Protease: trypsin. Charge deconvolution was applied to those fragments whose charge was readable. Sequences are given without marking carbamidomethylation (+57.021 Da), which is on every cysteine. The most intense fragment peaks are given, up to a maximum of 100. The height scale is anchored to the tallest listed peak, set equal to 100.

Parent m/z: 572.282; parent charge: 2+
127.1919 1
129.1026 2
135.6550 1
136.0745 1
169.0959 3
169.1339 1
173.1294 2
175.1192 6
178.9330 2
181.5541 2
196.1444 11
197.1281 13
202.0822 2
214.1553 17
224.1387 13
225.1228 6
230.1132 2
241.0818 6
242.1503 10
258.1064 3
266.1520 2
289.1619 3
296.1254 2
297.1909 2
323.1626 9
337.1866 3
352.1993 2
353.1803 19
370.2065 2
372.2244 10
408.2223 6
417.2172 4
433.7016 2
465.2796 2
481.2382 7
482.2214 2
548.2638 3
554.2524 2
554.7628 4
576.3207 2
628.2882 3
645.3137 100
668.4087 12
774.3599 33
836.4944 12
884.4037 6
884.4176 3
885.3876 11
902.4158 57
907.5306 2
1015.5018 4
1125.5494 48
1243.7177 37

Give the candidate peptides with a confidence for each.
QLQEPMQNR, 99%

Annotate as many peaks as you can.
* 175.1192 = y1+
* 289.1619 = y2+
* 417.2172 = y3+
* 548.2638 = y4+
* 645.3137 = y5+
* 323.1626 = y5++
* 774.3599 = y6+
* 902.4158 = y7+
* 1015.5018 = y8+
* 242.1503 = b2+
* 370.2065 = b3+
* 628.2882 = y5-NH3+
* 884.4037 = y7-H2O+
* 885.3876 = y7-NH3+
* 224.1387 = b2-H2O+
* 225.1228 = b2-NH3+
* 352.1993 = b3-H2O+
* 353.1803 = b3-NH3+
* 481.2382 = b4-H2O+
* 482.2214 = b4-NH3+
* 214.1553 = a2+
* 230.1132 = internal QE-CO
* 258.1064 = internal QE

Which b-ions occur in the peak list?
b2 and b3.